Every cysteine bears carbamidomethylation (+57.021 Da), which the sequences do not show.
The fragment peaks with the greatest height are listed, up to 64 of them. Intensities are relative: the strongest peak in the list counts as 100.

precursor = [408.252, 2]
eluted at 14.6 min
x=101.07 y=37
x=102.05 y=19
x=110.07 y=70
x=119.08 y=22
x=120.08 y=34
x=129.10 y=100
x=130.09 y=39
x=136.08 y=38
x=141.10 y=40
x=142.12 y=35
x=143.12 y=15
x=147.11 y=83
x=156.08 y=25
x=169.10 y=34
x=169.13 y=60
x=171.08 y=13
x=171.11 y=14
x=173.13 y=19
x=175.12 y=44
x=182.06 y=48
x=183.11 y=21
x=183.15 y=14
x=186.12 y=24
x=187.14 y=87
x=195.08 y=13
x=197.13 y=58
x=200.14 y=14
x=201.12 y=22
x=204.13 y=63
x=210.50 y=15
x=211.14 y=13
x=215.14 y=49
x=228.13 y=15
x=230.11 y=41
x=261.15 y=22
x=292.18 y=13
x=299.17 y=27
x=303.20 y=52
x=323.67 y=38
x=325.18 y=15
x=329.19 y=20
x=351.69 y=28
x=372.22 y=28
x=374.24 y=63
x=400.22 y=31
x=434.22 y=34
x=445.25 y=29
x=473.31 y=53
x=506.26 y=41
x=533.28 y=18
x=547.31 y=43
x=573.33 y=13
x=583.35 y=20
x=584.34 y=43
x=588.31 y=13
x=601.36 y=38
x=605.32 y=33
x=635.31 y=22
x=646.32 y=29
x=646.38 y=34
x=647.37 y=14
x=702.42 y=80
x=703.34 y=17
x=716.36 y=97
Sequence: ITQVAVGK [high, 99%]
Molecular formula: C36H66N10O11
Calculated mass: 814.4913 Da
Backbone bonds with an ion: 7 of 7
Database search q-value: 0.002
Measured neutral mass: 814.489 Da
Cleavage: one end was not made by the enzyme
Explained peaks:
mz,ion
101.07,immonium Q
129.10,y(1)-H2O
130.09,y(1)-NH3
147.11,y(1)
186.12,y(2)-H2O
187.14,a(2)
197.13,b(2)-H2O
204.13,y(2)
215.14,b(2)
228.13,int(AVG)
299.17,int(QVA)
303.20,y(3)
325.18,b(3)-H2O
374.24,y(4)
400.22,int(TQVA)
473.31,y(5)
584.34,y(6)-NH3
601.36,y(6)
702.42,y(7)

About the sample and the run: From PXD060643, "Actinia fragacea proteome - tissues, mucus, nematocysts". The sample under study is from Actinia fragacea. Sample details: extract: SDT buffer protein extract, trypsin digest. Enzyme used for proteolysis: trypsin. The instrument in this experiment was Q Exactive HF; ions were fragmented by HCD.